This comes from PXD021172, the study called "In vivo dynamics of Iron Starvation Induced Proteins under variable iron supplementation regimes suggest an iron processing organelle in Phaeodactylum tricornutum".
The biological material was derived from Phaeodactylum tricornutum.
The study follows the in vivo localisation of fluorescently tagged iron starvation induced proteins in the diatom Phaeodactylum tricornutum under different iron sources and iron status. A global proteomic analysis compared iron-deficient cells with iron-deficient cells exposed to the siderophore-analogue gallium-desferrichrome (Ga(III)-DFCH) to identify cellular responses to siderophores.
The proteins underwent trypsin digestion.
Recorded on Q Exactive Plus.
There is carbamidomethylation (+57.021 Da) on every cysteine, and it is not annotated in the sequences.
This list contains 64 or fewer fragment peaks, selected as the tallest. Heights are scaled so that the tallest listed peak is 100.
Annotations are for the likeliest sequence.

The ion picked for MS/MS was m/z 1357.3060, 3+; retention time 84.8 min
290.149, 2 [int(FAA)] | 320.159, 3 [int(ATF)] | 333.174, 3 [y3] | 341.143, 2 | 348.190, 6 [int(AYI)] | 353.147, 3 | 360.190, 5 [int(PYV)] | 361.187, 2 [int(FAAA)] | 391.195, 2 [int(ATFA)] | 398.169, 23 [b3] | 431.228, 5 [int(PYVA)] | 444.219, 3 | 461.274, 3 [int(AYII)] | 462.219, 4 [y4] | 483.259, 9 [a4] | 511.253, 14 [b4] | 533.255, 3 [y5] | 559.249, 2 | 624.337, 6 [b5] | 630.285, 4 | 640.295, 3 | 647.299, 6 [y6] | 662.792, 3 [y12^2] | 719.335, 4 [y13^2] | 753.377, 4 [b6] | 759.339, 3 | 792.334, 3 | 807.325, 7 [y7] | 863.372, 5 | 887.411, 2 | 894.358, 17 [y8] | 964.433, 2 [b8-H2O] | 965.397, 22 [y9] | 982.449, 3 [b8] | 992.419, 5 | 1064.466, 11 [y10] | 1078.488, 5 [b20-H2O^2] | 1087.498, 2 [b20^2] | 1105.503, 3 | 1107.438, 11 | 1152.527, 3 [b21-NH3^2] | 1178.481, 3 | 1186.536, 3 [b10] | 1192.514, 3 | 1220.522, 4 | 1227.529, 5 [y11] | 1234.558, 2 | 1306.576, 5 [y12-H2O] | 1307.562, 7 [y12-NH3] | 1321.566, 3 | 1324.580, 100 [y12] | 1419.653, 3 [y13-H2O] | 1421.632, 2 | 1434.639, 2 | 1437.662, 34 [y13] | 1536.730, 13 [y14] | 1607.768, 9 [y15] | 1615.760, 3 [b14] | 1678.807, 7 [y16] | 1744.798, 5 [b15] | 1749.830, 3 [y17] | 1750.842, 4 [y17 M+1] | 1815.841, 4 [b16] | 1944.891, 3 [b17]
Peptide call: YAYIIENDGFTEKAEAEGATFAAAVLPYVASCNAEDAK - confident, 99%
Formula: C181H269N43O62S
Monoisotopic mass: 4068.8939 Da
Precursor mass error: +0.6 ppm
Intensity explained: 85%
Bond coverage: 26 of 37
Protein match: Iron starvation induced protein (ISIP2A, B7FYL2)
Organism: Phaeodactylum tricornutum
Residues the ladder does not order: Y1-Y3, N7-D8, G9-F10, T11-A14, G18-T20, D36-K38